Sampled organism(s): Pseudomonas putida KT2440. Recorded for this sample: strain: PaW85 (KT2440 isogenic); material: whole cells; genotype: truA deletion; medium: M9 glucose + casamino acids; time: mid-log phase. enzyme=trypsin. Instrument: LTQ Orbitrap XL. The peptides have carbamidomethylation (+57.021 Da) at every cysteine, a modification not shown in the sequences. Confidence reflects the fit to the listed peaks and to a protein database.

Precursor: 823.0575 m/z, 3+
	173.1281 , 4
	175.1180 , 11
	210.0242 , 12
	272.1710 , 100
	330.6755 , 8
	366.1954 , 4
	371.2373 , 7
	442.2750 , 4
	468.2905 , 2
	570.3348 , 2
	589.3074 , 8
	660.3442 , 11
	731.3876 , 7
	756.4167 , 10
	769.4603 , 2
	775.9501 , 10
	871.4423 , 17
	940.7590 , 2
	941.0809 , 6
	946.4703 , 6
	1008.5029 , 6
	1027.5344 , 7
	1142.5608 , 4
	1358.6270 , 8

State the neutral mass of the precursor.
2466.151 Da, obtained as 3 × (m/z − 1.00728).

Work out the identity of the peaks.
175.12 = y1+ +R, 272.17 = y2+ +P, 371.24 = y3+ +V, 442.28 = y4+ +A, 570.33 = y5+ +Q, 756.42 = y6+ +W, 871.44 = y7+ +D, 1027.53 = y9+ +GV, 1142.56 = y10+ +D, 1358.63 = y12+ +SE, 589.31 = b6+, 660.34 = b7+ +A, 330.68 = b7++, 731.39 = b8+ +A, 366.20 = b8++, 946.47 = b10+ +SQ

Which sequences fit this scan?
HSAPPVAASQYSEDGVDWQAVPR [very high]

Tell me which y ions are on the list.
y1, y2, y3, y4, y5, y6, y7, y9, y10 and y12.